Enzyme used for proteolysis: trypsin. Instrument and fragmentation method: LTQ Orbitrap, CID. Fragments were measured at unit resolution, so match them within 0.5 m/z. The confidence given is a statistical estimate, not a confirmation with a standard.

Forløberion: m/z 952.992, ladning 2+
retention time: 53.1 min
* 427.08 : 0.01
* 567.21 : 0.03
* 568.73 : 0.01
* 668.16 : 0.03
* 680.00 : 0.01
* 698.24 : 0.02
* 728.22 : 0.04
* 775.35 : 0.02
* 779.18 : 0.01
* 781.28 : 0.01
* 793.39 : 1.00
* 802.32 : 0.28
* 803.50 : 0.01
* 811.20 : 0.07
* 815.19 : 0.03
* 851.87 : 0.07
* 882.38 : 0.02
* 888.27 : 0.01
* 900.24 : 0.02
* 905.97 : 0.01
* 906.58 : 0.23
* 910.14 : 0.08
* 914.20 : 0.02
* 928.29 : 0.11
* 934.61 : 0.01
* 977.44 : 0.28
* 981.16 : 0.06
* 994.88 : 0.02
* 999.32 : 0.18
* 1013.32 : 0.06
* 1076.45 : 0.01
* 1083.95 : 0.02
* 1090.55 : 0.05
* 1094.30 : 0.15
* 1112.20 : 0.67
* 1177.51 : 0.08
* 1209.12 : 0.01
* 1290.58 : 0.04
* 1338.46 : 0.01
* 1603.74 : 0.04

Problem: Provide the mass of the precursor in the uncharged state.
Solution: 1903.969 Da, the result of (m/z minus 1.00728) times 2.

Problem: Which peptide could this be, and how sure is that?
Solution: AMVPTDLSIAIPEGTYAR [confident, 99%]

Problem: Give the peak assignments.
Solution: 567.21: y5; 728.22: b7; 775.35: y7-18; 793.39: y7; 802.32: y15^2; 815.19: b8; 851.87: y16^2; 906.58: y8; 928.29: b9; 977.44: y9; 999.32: b10; 1090.55: y10; 1094.30: b11-18; 1112.20: b11; 1177.51: y11; 1290.58: y12; 1603.74: y15

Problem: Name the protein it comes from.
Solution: Deoxyuridine 5'-triphosphate nucleotidohydrolase (DUT, Q10FF9), residues 72 to 89 (other genes whose proteins hold it: 1).